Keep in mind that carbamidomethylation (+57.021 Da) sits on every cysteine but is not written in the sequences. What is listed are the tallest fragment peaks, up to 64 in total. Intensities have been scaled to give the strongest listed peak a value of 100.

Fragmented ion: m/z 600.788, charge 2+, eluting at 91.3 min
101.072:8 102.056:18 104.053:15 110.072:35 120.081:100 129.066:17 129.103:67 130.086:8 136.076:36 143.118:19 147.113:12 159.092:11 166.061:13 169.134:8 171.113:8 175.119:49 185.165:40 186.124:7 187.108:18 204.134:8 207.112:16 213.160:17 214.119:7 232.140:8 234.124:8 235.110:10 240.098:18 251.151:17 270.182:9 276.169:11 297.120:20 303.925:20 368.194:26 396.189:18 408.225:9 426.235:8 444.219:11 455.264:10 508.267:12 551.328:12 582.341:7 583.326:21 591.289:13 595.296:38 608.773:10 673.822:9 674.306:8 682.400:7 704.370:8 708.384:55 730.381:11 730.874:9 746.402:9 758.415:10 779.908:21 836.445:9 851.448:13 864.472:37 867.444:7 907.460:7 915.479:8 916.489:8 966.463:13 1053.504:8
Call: FSFDIM(ox)PTAR, very low, 35%; or EGFYLFPDGR, very low, 25%
Another sequence also explains some of the peaks.
Measured neutral mass: 1199.561 Da
Identified fragments under the best match: 120.081 (immonium F), 175.119 (y1), 207.112 (a2), 104.053 (immonium M), 966.463 (y8), 591.289 (y5), 235.110 (b2), 704.370 (y6), 1053.504 (y9)

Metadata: This sample is of Mus musculus origin. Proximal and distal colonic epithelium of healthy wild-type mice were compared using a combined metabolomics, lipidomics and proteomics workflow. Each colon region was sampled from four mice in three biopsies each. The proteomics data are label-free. Sample conditions: genotype: wild type; health: healthy. Protease for the digest: trypsin. MS instrument: Q Exactive HF-X | fragmentation: HCD.